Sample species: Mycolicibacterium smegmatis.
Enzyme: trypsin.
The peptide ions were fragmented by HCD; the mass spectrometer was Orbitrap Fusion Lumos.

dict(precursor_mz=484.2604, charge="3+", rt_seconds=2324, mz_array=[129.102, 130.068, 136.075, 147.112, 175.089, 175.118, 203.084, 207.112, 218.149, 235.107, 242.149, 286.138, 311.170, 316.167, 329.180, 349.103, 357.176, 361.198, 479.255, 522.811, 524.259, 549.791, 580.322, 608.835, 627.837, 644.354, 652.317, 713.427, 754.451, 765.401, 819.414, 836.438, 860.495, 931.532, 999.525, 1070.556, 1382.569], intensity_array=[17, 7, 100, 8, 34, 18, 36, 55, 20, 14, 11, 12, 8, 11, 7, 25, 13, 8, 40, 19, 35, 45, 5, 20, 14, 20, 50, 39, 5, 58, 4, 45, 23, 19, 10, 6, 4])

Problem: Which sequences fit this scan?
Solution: YAGDLAFPRLEAK [very high, 99%]

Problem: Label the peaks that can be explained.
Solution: 129.102 = y1-H2O | 136.075 = Imm-Y | 147.112 = y1 | 207.112 = a2 | 218.149 = y2 | 235.107 = b2 | 286.138 = int. GDL | 329.180 = y3-H2O | 357.176 = int. AGDL | 522.811 = y9 2+ | 580.322 = y10 2+ | 608.835 = y11 2+ | 644.354 = y12 2+ | 713.427 = y6 | 860.495 = y7 | 931.532 = y8
Likely co-fragmented peptide: MALQYWR (2+), giving 175.118 = y1 | 203.084 = b2 | 316.167 = b3 | 361.198 = y2 | 524.259 = y3 | 652.317 = y4 | 765.401 = y5 | 836.438 = y6